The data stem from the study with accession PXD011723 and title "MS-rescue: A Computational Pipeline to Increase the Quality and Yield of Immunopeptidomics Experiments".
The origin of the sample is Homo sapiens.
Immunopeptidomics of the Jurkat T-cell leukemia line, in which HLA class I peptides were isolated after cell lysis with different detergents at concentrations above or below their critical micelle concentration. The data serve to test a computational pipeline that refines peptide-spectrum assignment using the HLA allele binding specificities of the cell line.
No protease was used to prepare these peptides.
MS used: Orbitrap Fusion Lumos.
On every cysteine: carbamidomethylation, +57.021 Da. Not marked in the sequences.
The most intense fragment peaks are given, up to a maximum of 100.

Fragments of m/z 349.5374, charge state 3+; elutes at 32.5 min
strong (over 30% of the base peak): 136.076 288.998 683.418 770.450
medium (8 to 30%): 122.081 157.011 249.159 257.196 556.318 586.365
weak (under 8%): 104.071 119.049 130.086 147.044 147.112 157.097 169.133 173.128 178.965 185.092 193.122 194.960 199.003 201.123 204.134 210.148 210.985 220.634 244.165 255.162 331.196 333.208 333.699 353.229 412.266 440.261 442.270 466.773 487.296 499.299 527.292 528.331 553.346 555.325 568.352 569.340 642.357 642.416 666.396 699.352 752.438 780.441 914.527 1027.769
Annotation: 147.112 is y1, 244.165 is y2, 331.196 is y3, 487.296 is y4, 586.365 is y5, 683.418 is y6, 770.450 is y7, 442.270 is y8^2, 130.086 is y1-NH3, 157.097 is y3-H2O^2, 568.352 is y5-H2O, 569.340 is y5-NH3, 666.396 is y6-NH3, 333.208 is y6-H2O^2, 333.699 is y6-NH3^2, 752.438 is y7-H2O, 249.159 is a2, 173.128 is int(LS-CO), 185.092 is int(SP), 201.123 is int(LS), 353.229 is int(PVR), 440.261 is int(SPVR), 136.076 is immonium Y
Peptide matches:
#1 YLSPVRSPK (confidence 0.99)
Elemental formula: C48H79N13O13 | Calculated monoisotopic mass: 1045.5920 Da | Error: -1.6 ppm | Share of listed intensity explained: 54% | Cleavages seen: 8 of 8 | Source protein: Retinoblastoma-associated protein (RB1, P06400) | Position in protein: 606-614 | Species: Homo sapiens | Measured neutral mass: 1045.590 Da